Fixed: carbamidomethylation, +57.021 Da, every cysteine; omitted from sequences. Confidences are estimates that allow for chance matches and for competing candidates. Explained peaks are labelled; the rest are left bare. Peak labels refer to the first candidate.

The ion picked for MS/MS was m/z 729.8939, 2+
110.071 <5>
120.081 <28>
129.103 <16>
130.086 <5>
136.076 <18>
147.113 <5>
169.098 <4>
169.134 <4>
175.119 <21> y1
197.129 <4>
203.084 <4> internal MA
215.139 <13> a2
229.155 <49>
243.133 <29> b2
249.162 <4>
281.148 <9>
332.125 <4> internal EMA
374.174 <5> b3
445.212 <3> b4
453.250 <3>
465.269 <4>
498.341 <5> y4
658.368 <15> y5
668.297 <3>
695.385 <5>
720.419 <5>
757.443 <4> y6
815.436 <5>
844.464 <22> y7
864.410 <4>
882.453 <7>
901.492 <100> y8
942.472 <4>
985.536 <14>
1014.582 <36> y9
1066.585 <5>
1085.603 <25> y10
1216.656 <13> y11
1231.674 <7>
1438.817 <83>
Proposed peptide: LEMALGSVCPLLR - 99%
Calculated mass: 1457.7734 Da; Error: -0.1 ppm; Bonds covered: 9 of 12; Protein: Neurobeachin isoform X1 (LOC724172, A0A7M7L674)

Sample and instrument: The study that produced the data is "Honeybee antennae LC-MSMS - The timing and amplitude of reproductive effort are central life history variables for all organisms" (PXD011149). Taxonomy: Apis mellifera. Nurse bee antennae homogenized in liquid nitrogen, urea/thiourea/CHAPS lysis, trypsin digestion, high pH reversed-phase fractionation into 7 fractions; nano-LC-MS/MS on Q Exactive HF with EASY-nLC 1200; label-free quantification in PEAKS. The digestion used trypsin.